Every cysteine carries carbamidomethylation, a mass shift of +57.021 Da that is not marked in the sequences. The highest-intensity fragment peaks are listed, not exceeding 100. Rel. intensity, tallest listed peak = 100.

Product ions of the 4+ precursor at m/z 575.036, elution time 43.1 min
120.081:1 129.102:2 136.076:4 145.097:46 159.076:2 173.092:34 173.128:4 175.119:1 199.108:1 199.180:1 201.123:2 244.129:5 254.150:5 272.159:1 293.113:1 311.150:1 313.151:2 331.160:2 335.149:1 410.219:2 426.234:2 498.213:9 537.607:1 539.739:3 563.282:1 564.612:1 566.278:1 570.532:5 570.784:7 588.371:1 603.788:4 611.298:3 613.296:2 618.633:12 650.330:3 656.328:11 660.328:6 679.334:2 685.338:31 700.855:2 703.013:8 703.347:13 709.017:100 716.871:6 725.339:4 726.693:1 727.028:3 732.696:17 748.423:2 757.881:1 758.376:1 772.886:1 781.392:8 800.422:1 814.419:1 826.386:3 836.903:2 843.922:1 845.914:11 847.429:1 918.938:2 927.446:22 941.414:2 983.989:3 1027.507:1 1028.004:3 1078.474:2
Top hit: TAASIYEELLKHDTNIYCR
Probability: 0.99
Cleavages seen: 18 of 18
Ion assignments:
ion	m/z
imm. Y	136.08
a2	145.10
AS internal	159.08
b2	173.09
SI-CO internal	173.13
y1	175.12
SI internal	201.12
b3	244.13
ASI-H2O internal	254.15
ASI internal	272.16
YE internal	293.11
b4-H2O	313.15
b4	331.16
y2	335.15
b5-H2O	426.23
y3	498.21
y8++	539.74
precursor-H2O++++	570.53
precursor-NH3++++	570.78
y9++	603.79
y4	611.30
y14+++	618.63
y15+++	656.33
y10++	660.33
y16+++	685.34
y17+++	709.02
y11++	716.87
y5	725.34
y18+++	732.70
y12-NH3++	772.89
y12++	781.39
y6	826.39
y13-H2O++	836.90
b15++	843.92
y13++	845.91
y14-NH3++	918.94
y14++	927.45
y7	941.41
y15++	983.99
y16++	1027.51
y16++ iso1	1028.00
y8	1078.47

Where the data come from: The sample: run type: standard. Fragmentation by HCD. Material: synthetic peptides.